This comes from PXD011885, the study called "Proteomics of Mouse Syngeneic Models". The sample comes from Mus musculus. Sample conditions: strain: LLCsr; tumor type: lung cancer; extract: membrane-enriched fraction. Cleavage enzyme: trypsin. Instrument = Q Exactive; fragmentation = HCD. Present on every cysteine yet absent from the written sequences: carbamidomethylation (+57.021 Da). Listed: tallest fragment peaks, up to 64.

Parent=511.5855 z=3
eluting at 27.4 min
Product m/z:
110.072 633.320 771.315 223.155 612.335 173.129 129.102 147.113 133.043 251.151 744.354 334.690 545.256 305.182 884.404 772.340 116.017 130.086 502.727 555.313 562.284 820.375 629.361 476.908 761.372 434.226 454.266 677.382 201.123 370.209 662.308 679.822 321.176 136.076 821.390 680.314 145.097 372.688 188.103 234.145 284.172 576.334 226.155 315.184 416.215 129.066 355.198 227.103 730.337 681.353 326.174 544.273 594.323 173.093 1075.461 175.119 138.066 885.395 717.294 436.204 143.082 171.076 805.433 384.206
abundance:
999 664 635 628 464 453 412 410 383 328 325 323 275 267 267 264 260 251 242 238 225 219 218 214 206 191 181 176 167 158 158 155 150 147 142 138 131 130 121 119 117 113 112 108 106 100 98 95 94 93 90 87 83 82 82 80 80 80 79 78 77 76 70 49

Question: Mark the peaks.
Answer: y1 (147.113), y3 (305.182), y4 (434.226), y5 (562.284), y6 (633.320), y7 (761.372), b2 (226.155), b3 (355.198), b4 (454.266), b5 (555.313), b6 (612.335), y1-18 (129.102), y1-17 (130.086), y4-18 (416.215), y5-18 (544.273), y5-17 (545.256), y7-17 (744.354), b6-18 (594.323), immonium C(cam) (133.043)

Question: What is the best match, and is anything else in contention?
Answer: KPEVTGCQAQEGTK (prob. 99%)

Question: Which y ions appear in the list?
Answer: y1, y3, y4, y5, y6 and y7.

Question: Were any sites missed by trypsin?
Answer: The peptide contains none.